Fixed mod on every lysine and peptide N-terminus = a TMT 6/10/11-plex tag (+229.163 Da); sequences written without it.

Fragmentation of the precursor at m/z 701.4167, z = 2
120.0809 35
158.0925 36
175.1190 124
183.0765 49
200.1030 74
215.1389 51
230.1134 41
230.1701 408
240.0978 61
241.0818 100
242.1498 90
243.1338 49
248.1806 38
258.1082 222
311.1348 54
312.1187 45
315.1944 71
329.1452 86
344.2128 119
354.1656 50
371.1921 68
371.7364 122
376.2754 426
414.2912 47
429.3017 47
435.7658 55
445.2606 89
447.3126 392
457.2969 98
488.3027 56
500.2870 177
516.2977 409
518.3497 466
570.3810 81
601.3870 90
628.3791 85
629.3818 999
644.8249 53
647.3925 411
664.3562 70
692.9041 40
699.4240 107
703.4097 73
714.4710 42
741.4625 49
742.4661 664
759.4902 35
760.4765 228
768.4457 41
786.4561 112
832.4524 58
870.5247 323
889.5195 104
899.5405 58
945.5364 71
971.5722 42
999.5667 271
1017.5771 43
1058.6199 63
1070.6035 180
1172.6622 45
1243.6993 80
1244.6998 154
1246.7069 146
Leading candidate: NLLESLQSLR [90%]
Chemical formula: C58[13C]4H109N16[15N]O19; Theoretical neutral mass: 1400.8190 Da; Share of listed intensity explained: 17%; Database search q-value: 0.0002; Taxon: Drosophila melanogaster; Order taken from the database: Q7-L9
Labelled peaks:
120.0809 35 unassigned
158.0925 36 y1-NH3
175.1190 124 y1
183.0765 49 unassigned
200.1030 74 unassigned
215.1389 51 unassigned
230.1134 41 unassigned
230.1701 408 intact tag
240.0978 61 unassigned
241.0818 100 unassigned
242.1498 90 unassigned
243.1338 49 unassigned
248.1806 38 unassigned
258.1082 222 unassigned
311.1348 54 unassigned
312.1187 45 unassigned
315.1944 71 unassigned
329.1452 86 unassigned
344.2128 119 b1
354.1656 50 unassigned
371.1921 68 unassigned
371.7364 122 unassigned
376.2754 426 unassigned
414.2912 47 unassigned
429.3017 47 a2
435.7658 55 unassigned
445.2606 89 unassigned
447.3126 392 unassigned
457.2969 98 b2
488.3027 56 unassigned
500.2870 177 unassigned
516.2977 409 unassigned
518.3497 466 unassigned
570.3810 81 b3
601.3870 90 unassigned
628.3791 85 unassigned
629.3818 999 unassigned
644.8249 53 unassigned
647.3925 411 unassigned
664.3562 70 unassigned
692.9041 40 prec-NH3²⁺
699.4240 107 b4
703.4097 73 y6
714.4710 42 unassigned
741.4625 49 unassigned
742.4661 664 unassigned
759.4902 35 unassigned
760.4765 228 unassigned
768.4457 41 b5-H2O
786.4561 112 b5
832.4524 58 y7
870.5247 323 unassigned
889.5195 104 unassigned
899.5405 58 b6
945.5364 71 y8
971.5722 42 unassigned
999.5667 271 unassigned
1017.5771 43 unassigned
1058.6199 63 y9
1070.6035 180 unassigned
1172.6622 45 unassigned
1243.6993 80 unassigned
1244.6998 154 unassigned
1246.7069 146 unassigned

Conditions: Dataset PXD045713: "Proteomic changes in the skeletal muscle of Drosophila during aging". In terms of species, the sample is from Drosophila melanogaster. Recorded for this sample: run type: fraction series; strain: w1118; material: thorax (skeletal muscle), male; mixed conditions: age 1 week and 8 weeks; fraction: 11. The digest was prepared with trypsin. Instrument = Orbitrap Fusion; fragmentation = HCD.